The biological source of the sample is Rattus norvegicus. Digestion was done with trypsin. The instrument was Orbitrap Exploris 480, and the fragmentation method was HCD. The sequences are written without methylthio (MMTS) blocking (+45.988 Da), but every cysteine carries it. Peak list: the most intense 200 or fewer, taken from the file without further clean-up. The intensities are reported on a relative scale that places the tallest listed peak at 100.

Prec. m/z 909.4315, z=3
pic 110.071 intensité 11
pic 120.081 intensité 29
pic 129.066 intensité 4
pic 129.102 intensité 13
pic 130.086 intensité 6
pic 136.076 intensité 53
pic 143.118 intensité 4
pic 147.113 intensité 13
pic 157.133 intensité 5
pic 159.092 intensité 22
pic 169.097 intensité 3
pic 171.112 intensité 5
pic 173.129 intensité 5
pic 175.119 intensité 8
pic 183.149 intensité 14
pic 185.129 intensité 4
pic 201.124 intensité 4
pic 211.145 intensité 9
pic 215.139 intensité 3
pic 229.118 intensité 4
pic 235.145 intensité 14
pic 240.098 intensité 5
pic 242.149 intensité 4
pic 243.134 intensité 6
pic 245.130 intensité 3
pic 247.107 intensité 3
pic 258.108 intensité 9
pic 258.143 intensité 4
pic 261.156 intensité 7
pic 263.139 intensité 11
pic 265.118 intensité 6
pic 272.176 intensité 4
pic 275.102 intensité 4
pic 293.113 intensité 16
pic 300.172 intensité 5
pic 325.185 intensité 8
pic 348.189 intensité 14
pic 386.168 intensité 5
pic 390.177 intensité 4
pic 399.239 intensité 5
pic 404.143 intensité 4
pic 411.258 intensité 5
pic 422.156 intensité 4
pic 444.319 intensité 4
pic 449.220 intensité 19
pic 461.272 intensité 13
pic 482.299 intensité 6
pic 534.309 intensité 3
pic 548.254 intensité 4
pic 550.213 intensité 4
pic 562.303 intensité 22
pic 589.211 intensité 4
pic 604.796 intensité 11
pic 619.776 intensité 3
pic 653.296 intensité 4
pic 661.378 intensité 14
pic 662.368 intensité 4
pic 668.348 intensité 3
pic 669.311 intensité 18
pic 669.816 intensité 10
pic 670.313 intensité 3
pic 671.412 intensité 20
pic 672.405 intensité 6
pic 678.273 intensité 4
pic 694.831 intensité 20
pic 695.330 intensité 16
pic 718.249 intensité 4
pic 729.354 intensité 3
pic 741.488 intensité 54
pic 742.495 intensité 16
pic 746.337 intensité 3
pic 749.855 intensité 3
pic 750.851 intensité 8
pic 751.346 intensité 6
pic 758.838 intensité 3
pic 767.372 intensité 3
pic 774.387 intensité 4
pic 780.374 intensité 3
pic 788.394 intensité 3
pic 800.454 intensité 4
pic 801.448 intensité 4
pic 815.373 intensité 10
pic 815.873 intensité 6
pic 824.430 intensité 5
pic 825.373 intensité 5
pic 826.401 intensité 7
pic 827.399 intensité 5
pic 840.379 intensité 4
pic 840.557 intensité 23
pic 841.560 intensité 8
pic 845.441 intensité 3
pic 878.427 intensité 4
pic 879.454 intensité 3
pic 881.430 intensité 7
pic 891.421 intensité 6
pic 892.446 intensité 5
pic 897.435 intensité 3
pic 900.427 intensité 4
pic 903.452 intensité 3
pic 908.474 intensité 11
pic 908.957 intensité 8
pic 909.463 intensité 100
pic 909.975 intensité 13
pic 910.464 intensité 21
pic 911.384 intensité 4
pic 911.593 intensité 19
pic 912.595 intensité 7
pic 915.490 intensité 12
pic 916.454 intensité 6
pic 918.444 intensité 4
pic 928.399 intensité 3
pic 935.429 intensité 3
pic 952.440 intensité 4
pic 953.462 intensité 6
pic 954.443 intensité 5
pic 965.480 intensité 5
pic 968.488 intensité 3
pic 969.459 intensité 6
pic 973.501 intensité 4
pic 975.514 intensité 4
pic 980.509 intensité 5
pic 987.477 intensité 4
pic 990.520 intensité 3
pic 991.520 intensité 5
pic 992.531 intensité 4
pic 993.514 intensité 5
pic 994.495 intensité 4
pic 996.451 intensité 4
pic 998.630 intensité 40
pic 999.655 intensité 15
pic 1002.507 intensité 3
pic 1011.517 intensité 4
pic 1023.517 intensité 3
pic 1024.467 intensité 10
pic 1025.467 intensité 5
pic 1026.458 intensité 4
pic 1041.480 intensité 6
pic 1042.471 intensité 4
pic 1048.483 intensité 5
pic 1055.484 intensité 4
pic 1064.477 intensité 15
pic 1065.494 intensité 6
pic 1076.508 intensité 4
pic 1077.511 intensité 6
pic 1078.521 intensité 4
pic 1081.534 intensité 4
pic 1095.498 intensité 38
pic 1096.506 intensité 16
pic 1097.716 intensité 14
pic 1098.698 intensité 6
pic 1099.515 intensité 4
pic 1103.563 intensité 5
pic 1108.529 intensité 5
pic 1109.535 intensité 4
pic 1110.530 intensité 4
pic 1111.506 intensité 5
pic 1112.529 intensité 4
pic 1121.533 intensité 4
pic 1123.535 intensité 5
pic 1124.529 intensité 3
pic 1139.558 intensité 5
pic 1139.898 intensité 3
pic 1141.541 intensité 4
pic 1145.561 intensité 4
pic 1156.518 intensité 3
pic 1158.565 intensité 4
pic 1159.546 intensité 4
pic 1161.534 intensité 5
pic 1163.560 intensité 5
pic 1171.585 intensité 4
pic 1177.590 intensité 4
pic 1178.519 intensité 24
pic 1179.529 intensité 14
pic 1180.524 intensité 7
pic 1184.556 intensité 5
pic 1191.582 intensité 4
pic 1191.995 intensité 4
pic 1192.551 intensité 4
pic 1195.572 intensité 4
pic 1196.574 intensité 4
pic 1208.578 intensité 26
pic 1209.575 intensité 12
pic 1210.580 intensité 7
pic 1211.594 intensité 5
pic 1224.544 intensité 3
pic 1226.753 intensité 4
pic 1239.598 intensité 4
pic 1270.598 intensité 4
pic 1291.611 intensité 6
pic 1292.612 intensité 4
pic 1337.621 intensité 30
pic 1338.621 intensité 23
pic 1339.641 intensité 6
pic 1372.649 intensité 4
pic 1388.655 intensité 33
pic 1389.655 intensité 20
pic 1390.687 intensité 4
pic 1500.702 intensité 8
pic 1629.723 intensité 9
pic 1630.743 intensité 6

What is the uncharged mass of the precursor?
Applying (m/z − 1.00728) × 3 yields 2725.273 Da.

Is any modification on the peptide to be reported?
Nope.

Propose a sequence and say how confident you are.
YVWLVYEQEQPLNCDEPILSNK
Match probability: 0.99

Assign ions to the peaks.
147.113	y1 +K
261.156	y2 +N
348.189	y3 +S
461.272	y4 +L
671.412	y6 +PI
800.454	y7 +E
915.490	y8 +D
1064.477	y9 +C
1178.519	y10 +N
1291.611	y11 +L
1388.655	y12 +P
694.831	y12++
1139.558	y19++
263.139	b2 +YV
449.220	b3 +W
562.303	b4 +L
661.378	b5 +V
824.430	b6 +Y
1081.534	b8 +EQ
129.102	y1-H2O
130.086	y1-NH3
749.855	y13-H2O++
1024.467	y17-H2O++
245.130	b2-H2O
1192.551	b9-H2O
235.145	a2
534.309	a4
325.185	internal-PLN
386.168	internal-QEQ
399.239	internal-VWL
411.258	internal-PILS
550.213	internal-YEQE
589.211	internal-PLNCD
136.076	Y immonium
159.092	W immonium
695.330	y12++ iso1
1179.529	y10 iso1
1180.524	y10 iso2
1292.612	y11 iso1
1389.655	y12 iso1

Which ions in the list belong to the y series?
y1, y2, y3, y4, y6, y7, y8, y9, y10, y11, y12 and y19.

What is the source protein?
Phosphatidylethanolamine-binding protein 1 (Pebp1, P31044), residues 120 to 141.